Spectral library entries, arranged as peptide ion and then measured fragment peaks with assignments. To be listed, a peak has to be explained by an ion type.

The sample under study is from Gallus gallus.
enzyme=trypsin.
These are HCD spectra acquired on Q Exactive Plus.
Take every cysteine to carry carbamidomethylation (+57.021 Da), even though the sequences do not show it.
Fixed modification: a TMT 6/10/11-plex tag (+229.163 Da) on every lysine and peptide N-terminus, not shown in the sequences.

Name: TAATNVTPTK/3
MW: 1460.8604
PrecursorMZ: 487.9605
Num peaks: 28
171.113 5 int(TP-CO)
186.123 2 int(NV-CO)
198.087 5 int(TN-H2O)
199.108 3 int(TP)
201.122 4 int(VT)
214.118 1 int(NV)
216.098 3 int(TN)
230.170 20 cleaved tag
287.691 22 y3++
303.223 1 a1+
331.217 5 b1+
338.214 3 y4++
374.259 2 a2+
376.275 36 y1+
402.254 18 b2+
445.297 3 a3+
459.309 4 y2-H2O+
473.291 36 b3+
477.322 37 y2+
556.325 16 b4-H2O+
574.378 100 y3+
660.387 11 a5+
670.368 12 b5-H2O+
675.421 13 y4+
688.380 94 b5+
759.456 6 a6+
787.448 12 b6+
888.494 2 b7+
Assignment confidence: 99%

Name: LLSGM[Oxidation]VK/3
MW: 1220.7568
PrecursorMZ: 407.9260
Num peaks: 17
230.170 57 cleaved tag
315.259 19 a1+
343.254 44 b1+
376.275 100 y1+
386.592 18 precursor-CH4SO+++
402.246 16 precursor-NH3+++
428.342 3 a2+
456.337 22 b2+
457.335 9 y2-H2O+
475.343 51 y2+
525.359 12 b3-H2O+
543.369 23 b3+
572.397 5 a4+
582.380 17 b4-H2O+
600.391 75 b4+
683.430 7 b5-CH4SO+
747.425 7 b5+
Assignment confidence: 99%

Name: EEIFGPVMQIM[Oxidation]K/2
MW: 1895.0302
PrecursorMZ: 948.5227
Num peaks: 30
104.053 2 immonium M
230.170 25 cleaved tag
331.216 5 a1+
359.212 13 b1+
376.276 13 y1+
459.312 14 y2-CH4SO+
460.259 8 a2+
488.255 40 b2+
523.308 4 y2+
572.398 7 y3-CH4SO+
573.337 6 a3+
601.338 24 b3+
720.408 4 a4+
748.405 18 b4+
764.452 2 y4+
805.427 16 b5+
831.496 7 y5-CH4SO+
895.490 2 y5+
916.522 64 precursor-CH4SO++
917.022 100 precursor-CH4SO++ 13C
940.007 2 precursor-NH3++
1001.550 9 b7+
1027.615 8 y7-CH4SO+
1084.637 12 y8-CH4SO+
1132.578 5 b8+
1148.624 3 y8+
1231.696 8 y9-CH4SO+
1260.641 7 b9+
1295.684 2 y9+
1373.726 3 b10+
Assignment confidence: 99%